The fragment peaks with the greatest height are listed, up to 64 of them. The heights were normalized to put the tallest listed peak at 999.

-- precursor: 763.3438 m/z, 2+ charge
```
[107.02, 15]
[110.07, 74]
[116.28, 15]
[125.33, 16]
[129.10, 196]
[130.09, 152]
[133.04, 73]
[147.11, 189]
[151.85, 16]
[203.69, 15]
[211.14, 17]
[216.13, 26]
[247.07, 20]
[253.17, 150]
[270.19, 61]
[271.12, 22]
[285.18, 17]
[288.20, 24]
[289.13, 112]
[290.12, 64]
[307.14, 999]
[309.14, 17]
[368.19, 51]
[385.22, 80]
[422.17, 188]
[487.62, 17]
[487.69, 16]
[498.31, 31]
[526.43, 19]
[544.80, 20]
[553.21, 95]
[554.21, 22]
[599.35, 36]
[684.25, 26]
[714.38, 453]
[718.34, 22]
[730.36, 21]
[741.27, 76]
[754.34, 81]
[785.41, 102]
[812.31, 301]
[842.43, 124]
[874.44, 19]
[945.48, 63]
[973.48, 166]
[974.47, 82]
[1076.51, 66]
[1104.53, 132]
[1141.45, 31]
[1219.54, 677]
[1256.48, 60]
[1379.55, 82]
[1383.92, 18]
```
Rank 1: LRDLTDAGMMDC(cam)K
Estimated confidence: almost certain, 99%
Alternative assignments: none
Precursor mass error: -0.3 ppm
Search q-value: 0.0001
Source protein: Elongation factor Ts (tsf, P55975)
Observed mass: 1524.673 Da
Assignments: 129.10 [y1-H2O], 130.09 [y1-NH3], 133.04 [imm. C(cam)], 147.11 [y1], 247.07 [internal MD], 253.17 [b2-NH3], 270.19 [b2], 289.13 [y2-H2O], 290.12 [y2-NH3], 307.14 [y2], 368.19 [b3-NH3], 385.22 [b3], 422.17 [y3], 498.31 [b4], 553.21 [y4], 599.35 [b5], 684.25 [y5], 714.38 [b6], 741.27 [y6], 754.34 [parent-H2O++], 785.41 [b7], 812.31 [y7], 842.43 [b8], 945.48 [a9], 973.48 [b9], 1104.53 [b10], 1219.54 [b11]

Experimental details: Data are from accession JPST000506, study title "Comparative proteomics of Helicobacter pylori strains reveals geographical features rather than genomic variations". Conditions of this sample: organism: Helicobacter pylori. Proteolysis: trypsin.